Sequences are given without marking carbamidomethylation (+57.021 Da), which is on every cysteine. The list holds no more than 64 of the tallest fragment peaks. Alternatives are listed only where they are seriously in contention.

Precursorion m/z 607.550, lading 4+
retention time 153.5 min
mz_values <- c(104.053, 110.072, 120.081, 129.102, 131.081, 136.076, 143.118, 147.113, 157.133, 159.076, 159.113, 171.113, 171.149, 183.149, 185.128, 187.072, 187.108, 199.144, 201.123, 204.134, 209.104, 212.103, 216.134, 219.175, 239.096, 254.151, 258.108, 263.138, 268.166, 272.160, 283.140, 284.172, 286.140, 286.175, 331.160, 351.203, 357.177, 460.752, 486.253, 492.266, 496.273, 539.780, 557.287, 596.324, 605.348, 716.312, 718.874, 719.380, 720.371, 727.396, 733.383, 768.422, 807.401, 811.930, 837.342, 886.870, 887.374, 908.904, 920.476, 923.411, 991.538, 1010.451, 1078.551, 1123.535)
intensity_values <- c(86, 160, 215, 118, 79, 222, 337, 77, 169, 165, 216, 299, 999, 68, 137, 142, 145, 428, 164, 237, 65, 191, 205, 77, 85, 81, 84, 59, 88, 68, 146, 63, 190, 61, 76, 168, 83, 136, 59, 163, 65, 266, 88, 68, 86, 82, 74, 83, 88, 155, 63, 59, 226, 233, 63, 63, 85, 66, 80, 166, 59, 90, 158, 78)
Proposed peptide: N(+0.98)AVAHVDDMPNALSALSDLHAHK, probability 0.99
Modifications: deamidation on N1
Chemical formula: C103H163N31O35S
Calculated monoisotopic mass: 2426.1649 Da
Bond coverage: 13 of 22
Species: Homo sapiens
Stretches of unproven order: N1-A2, H5-A12, H20-A21
Peak labels:
147.113	y1
284.172	y2
492.266	y4
605.348	y5
720.371	y6
807.401	y7
460.752	y8(2+)
991.538	y9
496.273	y9(2+)
1078.551	y10
539.780	y10(2+)
596.324	y11(2+)
187.072	b2
286.140	b3
357.177	b4
129.102	y1-H2O
159.076	a2
254.151	int(ALS-H2O)
272.160	int(ALS)
283.140	int(PNA)
104.053	imm(M)
110.072	imm(H)

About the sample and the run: The biological source of the sample is Homo sapiens. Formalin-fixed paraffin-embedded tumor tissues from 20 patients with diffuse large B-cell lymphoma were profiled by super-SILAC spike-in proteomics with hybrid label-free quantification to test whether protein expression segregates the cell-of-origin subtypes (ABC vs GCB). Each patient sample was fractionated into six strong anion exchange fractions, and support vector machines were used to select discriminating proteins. Sample conditions: material: formalin-fixed paraffin-embedded tumor tissue; clinical group: diffuse large B-cell lymphoma; mixed: patient tumor and super-SILAC cell line standard; extract: tryptic peptides, strong anion exchange fractionation. Fragmentation method: HCD.